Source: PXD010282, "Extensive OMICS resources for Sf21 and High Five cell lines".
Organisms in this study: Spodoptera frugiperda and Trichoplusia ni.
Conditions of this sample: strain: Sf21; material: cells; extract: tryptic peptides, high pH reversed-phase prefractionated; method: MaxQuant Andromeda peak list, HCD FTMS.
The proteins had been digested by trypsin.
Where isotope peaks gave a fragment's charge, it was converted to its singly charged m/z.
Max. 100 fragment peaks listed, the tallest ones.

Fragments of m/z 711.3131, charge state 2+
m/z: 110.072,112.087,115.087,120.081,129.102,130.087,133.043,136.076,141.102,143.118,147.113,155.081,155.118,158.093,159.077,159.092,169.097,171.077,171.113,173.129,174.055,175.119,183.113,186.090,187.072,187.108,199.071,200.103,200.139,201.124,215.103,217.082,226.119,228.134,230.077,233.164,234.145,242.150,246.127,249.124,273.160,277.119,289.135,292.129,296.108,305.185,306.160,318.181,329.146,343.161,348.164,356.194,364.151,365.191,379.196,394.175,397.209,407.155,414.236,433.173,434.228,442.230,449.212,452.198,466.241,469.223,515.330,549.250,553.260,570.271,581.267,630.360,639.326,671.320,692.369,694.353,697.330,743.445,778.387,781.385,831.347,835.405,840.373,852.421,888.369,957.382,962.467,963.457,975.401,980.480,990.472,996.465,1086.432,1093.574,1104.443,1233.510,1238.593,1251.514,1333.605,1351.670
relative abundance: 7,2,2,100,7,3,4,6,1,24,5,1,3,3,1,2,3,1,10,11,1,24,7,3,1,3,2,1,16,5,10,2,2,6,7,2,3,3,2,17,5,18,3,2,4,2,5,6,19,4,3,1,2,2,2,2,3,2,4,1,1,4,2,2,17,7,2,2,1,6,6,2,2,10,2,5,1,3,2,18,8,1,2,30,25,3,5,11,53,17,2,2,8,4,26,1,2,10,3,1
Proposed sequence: GLFESGC[Carbamidomethyl]TTYMR (prob. 99%)
Precursor mass error: +0.1 ppm; Share of listed intensity explained: 54%; Observed mass: 1420.612 Da; Stretches of unproven order: G1-L2
Matched peaks: {"imm. R-17": 112.087, "imm. F": 120.081, "imm. C(cam)": 133.043, "imm. Y": 136.076, "a2": 143.118, "y1-17": 158.093, "b2": 171.113, "y1": 175.119, "ES-18 internal": 199.071, "ES internal": 217.082, "FE-28 internal": 249.124, "FE internal": 277.119, "y2-17": 289.135, "y2": 306.160, "b3": 318.181, "FES internal": 364.151, "y3-17": 452.198, "y3": 469.223, "y4": 570.271, "y5": 671.320, "y6": 831.347, "y7": 888.369, "y8": 975.401, "y9-18": 1086.432, "y9": 1104.443, "y10-18": 1233.510, "y10": 1251.514}